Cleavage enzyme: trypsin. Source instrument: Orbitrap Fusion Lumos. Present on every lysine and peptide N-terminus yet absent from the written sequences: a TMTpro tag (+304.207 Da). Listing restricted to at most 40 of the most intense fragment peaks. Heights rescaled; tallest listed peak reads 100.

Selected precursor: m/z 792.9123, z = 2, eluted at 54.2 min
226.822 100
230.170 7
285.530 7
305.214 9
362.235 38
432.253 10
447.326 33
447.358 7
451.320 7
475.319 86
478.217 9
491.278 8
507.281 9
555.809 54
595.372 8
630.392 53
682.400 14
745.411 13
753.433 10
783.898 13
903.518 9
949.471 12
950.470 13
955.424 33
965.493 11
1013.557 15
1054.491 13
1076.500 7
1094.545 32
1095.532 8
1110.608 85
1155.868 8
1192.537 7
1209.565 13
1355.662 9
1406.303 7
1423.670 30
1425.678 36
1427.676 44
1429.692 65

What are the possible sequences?
ADEGYDVVGTVR
Match probability: 0.99

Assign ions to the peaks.
* 305.214 = intact tag
* 432.253 = y4
* 491.278 = b2
* 630.392 = y6
* 745.411 = y7
* 783.898 = precursor-H2O²⁺
* 955.424 = b6
* 965.493 = y9
* 1054.491 = b7
* 1094.545 = y10
* 1192.537 = y11-NH3
* 1209.565 = y11

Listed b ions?
b2, b6 and b7.

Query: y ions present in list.
y4, y6, y7, y9, y10 and y11.

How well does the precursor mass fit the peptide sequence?
The deviation from the calculated m/z of 792.9131 is -1.0 ppm.